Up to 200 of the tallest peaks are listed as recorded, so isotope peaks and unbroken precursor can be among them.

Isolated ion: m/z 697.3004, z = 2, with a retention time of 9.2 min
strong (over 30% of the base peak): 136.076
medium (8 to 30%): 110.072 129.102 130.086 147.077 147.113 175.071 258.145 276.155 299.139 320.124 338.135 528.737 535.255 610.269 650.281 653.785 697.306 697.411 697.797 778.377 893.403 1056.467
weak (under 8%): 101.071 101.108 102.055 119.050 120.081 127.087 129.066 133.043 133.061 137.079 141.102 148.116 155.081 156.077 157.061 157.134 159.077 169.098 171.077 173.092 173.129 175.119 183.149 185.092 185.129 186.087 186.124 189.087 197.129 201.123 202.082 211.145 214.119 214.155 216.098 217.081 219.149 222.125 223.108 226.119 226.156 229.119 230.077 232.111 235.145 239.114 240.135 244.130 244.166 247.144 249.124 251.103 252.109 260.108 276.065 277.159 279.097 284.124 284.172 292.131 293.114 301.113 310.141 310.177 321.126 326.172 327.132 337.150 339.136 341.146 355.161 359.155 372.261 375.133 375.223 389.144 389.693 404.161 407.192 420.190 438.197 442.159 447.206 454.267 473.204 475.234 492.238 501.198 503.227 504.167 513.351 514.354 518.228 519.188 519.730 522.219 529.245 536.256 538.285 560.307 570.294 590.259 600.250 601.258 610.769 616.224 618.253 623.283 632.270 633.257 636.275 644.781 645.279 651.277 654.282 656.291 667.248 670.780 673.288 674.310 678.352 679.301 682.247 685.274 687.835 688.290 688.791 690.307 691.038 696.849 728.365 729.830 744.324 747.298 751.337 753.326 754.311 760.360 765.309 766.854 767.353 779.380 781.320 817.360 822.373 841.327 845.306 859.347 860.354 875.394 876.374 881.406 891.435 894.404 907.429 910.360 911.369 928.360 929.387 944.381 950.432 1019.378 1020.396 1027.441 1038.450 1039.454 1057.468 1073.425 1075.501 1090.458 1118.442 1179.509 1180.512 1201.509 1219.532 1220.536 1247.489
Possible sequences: {"SSYYDKDC[+57.0215]VEK": 0.99}
PTMs: carbamidomethylation on C8
Formula: C59H88N14O23S
Matched intensity: 71%
Bonds covered: 10 of 10
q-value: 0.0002
Neutral mass: 1392.586 Da
Interpreted peaks:
101.108	imm. K
102.055	imm. E
129.102	y1-18
130.086	y1-17
133.043	imm. C(cam)
136.076	imm. Y
137.079	imm. Y iso1
147.077	a2
147.113	y1
148.116	y1 iso1
157.061	b2-18
175.071	b2
201.123	internal-VE-28
223.108	internal-SY-28
229.119	internal-VE
232.111	internal-C[+57.0215]V-28
244.130	internal-DK
251.103	internal-SY
258.145	y2-18
260.108	internal-C[+57.0215]V
276.065	internal-DC[+57.0215]
276.155	y2
277.159	y2 iso1
279.097	internal-YD
299.139	internal-YY-28
310.141	a3
320.124	b3-18
321.126	b3-18 iso1
327.132	internal-YY
338.135	b3
339.136	b3 iso1
359.155	internal-DKD
375.133	internal-DC[+57.0215]V
375.223	y3
389.693	y6(2+)
404.161	internal-KDC[+57.0215]
407.192	internal-YDK
438.197	y7-18(2+)
442.159	internal-YYD
447.206	y7(2+)
473.204	a4
501.198	b4
503.227	internal-KDC[+57.0215]V
518.228	y4-17
519.188	internal-DKDC[+57.0215]
519.730	y8-18(2+)
522.219	internal-YDKD
528.737	y8(2+)
535.255	y4
536.256	y4 iso1
601.258	y9-18(2+)
610.269	y9(2+)
610.769	y9(2+) iso1
616.224	b5
632.270	y5-18
633.257	y5-17
644.781	y10-18(2+)
645.279	y10-18(2+) iso1
650.281	y5
653.785	y10(2+)
654.282	y10(2+) iso1
688.290	precursor-18(2+)
688.791	precursor-18(2+) iso1
697.306	precursor(2+)
744.324	b6
760.360	y6-18
778.377	y6
779.380	y6 iso1
859.347	b7
860.354	b7 iso1
875.394	y7-18
876.374	y7-17
893.403	y7
894.404	y7 iso1
1019.378	b8
1038.450	y8-18
1039.454	y8-18 iso1
1056.467	y8
1057.468	y8 iso1
1090.458	a9
1118.442	b9
1201.509	y9-18
1219.532	y9
1220.536	y9 iso1
1247.489	b10

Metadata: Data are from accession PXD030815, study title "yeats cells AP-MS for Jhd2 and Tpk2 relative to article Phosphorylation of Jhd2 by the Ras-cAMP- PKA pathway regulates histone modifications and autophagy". The sample originates from Saccharomyces cerevisiae. Conditions of this sample: material: affinity-purified protein complexes from cell lysate; medium: YPD rich medium; time: grown to OD600 1.0; extract: anti-FLAG or IgG bead affinity purification, on-bead trypsin digest. Digestion enzyme: trypsin. The instrument was Q Exactive HF, and the fragmentation method was HCD.